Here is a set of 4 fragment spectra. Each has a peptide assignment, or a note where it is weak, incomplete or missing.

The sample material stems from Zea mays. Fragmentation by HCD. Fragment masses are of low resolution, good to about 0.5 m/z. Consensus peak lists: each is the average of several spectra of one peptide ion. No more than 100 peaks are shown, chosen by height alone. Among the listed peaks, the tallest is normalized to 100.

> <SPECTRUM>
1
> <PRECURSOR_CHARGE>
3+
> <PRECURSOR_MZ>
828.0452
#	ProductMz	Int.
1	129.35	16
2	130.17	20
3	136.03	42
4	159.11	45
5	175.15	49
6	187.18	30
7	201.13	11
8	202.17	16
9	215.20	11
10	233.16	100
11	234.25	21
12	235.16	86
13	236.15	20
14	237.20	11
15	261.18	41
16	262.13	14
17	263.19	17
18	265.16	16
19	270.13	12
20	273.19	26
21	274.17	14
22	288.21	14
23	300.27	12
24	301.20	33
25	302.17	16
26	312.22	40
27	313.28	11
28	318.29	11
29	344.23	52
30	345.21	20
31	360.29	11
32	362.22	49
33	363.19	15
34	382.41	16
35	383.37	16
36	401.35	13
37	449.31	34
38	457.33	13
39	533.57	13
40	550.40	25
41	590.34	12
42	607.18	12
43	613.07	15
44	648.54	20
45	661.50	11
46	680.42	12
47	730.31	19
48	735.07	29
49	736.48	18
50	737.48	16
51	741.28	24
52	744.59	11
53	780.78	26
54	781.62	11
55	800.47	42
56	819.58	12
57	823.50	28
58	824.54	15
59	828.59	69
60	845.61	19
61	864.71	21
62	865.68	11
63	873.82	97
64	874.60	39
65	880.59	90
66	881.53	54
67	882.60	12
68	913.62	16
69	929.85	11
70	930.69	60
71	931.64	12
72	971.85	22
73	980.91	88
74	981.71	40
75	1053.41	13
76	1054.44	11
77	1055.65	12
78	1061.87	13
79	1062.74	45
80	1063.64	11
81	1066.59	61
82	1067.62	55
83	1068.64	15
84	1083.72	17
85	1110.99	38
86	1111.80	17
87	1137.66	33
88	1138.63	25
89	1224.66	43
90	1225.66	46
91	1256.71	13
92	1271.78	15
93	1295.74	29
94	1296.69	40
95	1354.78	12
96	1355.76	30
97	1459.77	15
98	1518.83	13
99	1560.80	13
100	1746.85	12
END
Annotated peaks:
ion	m/z
y(1)	175.15
y(2)	312.22
y(3)	449.31
y(4)	550.40
y(5)	736.48
y(6)	823.50
y(7)	880.59
y(8)	1066.59
y(9)	1137.66
y(10)	1224.66
y(10) 2+	613.07
y(11)	1295.74
y(11) 2+	648.54
y(13) 2+	780.78
y(17) 2+	980.91
y(19) 2+	1110.99
b(2)	263.19
b(3)	360.29
b(16)	1746.85
a(2)	235.16
b(16) 2+ or y(15) 2+	873.82
Y immonium	136.03
W immonium	159.11
y(6) isotope	824.54
y(7) isotope	881.53
y(9) isotope	1138.63
Peptide: DFPYTIGETYASAWGSWTHHR
ID confidence: confident
Other candidates: none found
Chemical formula: C115H152N30O33

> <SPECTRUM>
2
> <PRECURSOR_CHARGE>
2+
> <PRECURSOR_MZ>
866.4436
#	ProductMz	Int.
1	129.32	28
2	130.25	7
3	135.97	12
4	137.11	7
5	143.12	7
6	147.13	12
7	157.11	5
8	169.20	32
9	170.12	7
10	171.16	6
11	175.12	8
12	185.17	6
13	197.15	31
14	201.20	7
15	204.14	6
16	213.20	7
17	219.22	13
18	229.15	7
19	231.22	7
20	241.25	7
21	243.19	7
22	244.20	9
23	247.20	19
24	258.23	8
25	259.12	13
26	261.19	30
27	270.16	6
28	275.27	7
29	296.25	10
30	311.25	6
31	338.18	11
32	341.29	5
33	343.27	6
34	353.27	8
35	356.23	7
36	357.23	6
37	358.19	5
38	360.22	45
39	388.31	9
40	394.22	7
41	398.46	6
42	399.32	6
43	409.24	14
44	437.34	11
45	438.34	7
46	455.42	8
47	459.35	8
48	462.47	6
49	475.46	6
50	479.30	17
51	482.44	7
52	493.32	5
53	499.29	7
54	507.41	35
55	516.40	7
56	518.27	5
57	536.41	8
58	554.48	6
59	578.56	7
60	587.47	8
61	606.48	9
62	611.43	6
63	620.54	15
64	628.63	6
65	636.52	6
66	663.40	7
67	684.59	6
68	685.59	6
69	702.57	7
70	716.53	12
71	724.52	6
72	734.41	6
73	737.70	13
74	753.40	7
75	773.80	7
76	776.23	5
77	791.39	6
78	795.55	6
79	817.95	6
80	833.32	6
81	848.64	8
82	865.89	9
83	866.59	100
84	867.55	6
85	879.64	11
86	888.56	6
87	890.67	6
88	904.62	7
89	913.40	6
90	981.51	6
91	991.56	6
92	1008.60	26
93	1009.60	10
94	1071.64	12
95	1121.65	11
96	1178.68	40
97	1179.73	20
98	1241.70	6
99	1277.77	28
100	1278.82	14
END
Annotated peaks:
ion	m/z
y(1)	147.13
y(2)	275.27
y(3)	388.31
y(4)	516.40
y(5)	587.47
y(6)	716.53
y(7)	879.64
y(8)	1008.60
y(9)	1121.65
y(10)	1178.68
y(11)	1277.77
y(13) 2+	737.70
b(2)	259.12
b(3)	356.23
b(4)	455.42
b(5)	554.48
b(6)	611.43
b(7)	724.52
y(1)-H2O	129.32
y(2)-NH3	258.23
b(2)-H2O	241.25
b(3)-H2O	338.18
b(4)-H2O	437.34
b(5)-H2O	536.41
a(2)	231.22
Y immonium	135.97
y(8) isotope	1009.60
y(10) isotope	1179.73
y(11) isotope	1278.82
Peptide: EEPVVGIEYEAQLQK
ID confidence: confident
Other candidates: none found
Chemical formula: C77H122N18O27

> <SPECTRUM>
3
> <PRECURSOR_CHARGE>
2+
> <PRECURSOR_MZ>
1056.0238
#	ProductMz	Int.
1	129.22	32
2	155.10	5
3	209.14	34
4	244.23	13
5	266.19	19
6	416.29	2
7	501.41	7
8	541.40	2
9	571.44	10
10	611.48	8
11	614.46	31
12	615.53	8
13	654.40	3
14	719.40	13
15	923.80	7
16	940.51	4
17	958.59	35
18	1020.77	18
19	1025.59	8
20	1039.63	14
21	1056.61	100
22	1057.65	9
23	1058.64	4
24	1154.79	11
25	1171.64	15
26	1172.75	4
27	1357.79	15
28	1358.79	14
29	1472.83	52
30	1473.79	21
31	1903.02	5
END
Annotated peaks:
ion	m/z
y(2)	244.23
y(5)	501.41
y(6)	614.46
y(10)	958.59
y(12)	1171.64
y(14)	1357.79
y(15)	1472.83
y(18) 2+	923.80
y(19)	1903.02
y(20) 2+	1020.77
b(2)	209.14
b(3)	266.19
b(9)	940.51
y(1)-H2O	129.22
y(11)-H2O	1039.63
y(12)-NH3	1154.79
a(6)	611.48
y(6) isotope	615.53
y(12) isotope	1172.75
y(14) isotope	1358.79
y(15) isotope	1473.79
Peptide: AHGPYIN[Deamidated]GENVSAADLSLGPK
ID confidence: fairly confident
Other candidates: none found
Chemical formula: C92H143N25O32

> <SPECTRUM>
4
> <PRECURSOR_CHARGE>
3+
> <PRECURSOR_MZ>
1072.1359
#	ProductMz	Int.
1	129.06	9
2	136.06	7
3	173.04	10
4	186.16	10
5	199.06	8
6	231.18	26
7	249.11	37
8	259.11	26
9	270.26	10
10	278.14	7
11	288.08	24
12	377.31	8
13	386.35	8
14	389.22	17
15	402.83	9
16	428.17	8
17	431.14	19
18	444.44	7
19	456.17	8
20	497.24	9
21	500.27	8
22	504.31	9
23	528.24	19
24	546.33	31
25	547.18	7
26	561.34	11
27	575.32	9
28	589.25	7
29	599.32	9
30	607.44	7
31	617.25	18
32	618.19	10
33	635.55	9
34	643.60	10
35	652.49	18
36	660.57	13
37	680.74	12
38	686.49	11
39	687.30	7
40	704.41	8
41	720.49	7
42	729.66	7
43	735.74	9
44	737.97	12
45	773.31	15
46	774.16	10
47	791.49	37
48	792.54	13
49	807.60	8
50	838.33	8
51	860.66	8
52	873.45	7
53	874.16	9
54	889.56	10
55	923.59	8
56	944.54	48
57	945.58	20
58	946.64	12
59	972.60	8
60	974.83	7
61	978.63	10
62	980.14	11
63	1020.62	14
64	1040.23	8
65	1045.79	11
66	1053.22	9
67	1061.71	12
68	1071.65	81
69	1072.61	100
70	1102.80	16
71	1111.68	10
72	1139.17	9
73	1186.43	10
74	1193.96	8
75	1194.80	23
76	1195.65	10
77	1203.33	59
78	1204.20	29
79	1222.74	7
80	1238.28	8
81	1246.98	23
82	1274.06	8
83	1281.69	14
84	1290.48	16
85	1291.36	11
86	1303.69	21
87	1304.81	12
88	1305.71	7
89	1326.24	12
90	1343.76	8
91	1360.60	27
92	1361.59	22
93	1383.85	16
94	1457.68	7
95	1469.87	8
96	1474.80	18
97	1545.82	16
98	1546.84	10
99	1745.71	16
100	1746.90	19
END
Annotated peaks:
ion	m/z
y(3)	389.22
y(4)	504.31
y(5)	617.25
y(6)	704.41
y(7)	791.49
y(9)	1020.62
y(10) 2+	575.32
y(12)	1303.69
y(12) 2+	652.49
y(13)	1360.60
y(14)	1474.80
y(14) 2+	737.97
y(15)	1545.82
y(16) 2+	838.33
y(17)	1745.71
y(17) 2+	873.45
y(21) 2+	1111.68
y(26) 2+	1326.24
y(27) 2+	1383.85
y(29) 2+	1469.87
y(1)-H2O	129.06
y(5)-H2O	599.32
y(14)-NH3	1457.68
b(2)-H2O	259.11
b(4)-H2O	431.14
a(2)	249.11
y(15) 2+ or y(7)-H2O	773.31
y(23) 2+ or b(24)-H2O 2+	1203.33
y(24) 2+ or b(25)-H2O 2+	1246.98
y(25) 2+ or b(26)-H2O 2+	1290.48
Y immonium	136.06
y(7) isotope	792.54
y(12) isotope	1304.81
y(13) isotope	1361.59
y(15) isotope	1546.84
y(17) isotope	1746.90
Peptide: EFGDDASSPSVYN[Deamidated]VAEANGPGENDSSLDNKK
ID confidence: tentative
Other candidates: EFGDDASSPSVYNVAEAN[Deamidated]GPGENDSSLDNKK, tentative
The fragments leave the site open.